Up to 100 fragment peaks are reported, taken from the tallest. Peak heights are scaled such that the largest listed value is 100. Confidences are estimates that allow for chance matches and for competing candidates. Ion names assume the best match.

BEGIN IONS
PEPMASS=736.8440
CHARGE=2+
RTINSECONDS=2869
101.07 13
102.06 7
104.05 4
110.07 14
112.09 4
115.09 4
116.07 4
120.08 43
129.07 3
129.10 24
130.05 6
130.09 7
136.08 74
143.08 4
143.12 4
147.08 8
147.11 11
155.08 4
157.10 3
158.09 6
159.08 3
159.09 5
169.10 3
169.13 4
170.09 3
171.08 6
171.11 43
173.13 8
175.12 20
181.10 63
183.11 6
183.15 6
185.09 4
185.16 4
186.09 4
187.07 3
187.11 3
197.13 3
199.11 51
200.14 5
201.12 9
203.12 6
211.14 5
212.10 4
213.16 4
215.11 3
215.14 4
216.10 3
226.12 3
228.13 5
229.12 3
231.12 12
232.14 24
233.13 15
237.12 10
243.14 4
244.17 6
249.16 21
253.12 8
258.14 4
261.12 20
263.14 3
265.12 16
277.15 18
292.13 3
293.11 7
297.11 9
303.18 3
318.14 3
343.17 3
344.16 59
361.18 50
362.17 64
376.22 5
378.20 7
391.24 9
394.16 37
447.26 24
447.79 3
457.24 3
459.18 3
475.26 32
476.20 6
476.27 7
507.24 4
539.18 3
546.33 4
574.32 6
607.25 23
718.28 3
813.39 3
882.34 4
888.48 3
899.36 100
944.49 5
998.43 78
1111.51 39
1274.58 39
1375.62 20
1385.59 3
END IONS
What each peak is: 175.12 (y1 +R), 232.14 (y2 +G), 361.18 (y3 +E), 607.25 (y5 +MD), 899.36 (y7 +YE), 998.43 (y8 +V), 1111.51 (y9 +L), 1274.58 (y10 +Y), 1375.62 (y11 +T), 199.11 (b2 +PT), 362.17 (b3 +Y), 475.26 (b4 +L), 574.32 (b5 +V), 158.09 (y1-NH3), 215.11 (y2-NH3), 459.18 (y4-NH3), 718.28 (y6-H2O), 882.34 (y7-NH3), 181.10 (b2-H2O), 344.16 (b3-H2O), 457.24 (b4-H2O), 171.11 (a2), 447.26 (a4), 546.33 (a5), 159.08 (internal-EG-CO), 185.16 (internal-LV-CO), 187.07 (internal-EG), 213.16 (internal-LV), 237.12 (internal-TY-CO), 249.16 (internal-YL-CO), 263.14 (internal-VY), 265.12 (internal-TY), 277.15 (internal-YL), 293.11 (internal-YE), 376.22 (internal-YLV), 378.20 (internal-TYL), 539.18 (internal-YEMD), 102.06 (immonium E), 104.05 (immonium M), 112.09 (immonium R-NH3), 136.08 (immonium Y)
Peptide call: PTYLVYEMDEGR [secure]
Error: +5.5 ppm
Share of listed intensity explained: 69%
Backbone bonds with an ion: 9 of 11
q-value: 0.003
Protein's organism: Drosophila melanogaster
Precursor neutral mass: 1471.673 Da
Order not shown by the fragments: Y6-E7, M8-D9

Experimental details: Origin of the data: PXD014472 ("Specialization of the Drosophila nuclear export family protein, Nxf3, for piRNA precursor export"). This one is from Drosophila melanogaster. The sample: strain: w1118; material: ovary; genotype: wild type (control); time: 3-5 days old; treatment: Nxf3 immunoprecipitation; extract: anti-Nxf3 immunoprecipitate, on-bead trypsin digest. Protease for the digest: trypsin. The measurements used Q Exactive HF as the mass spectrometer and HCD for fragmentation.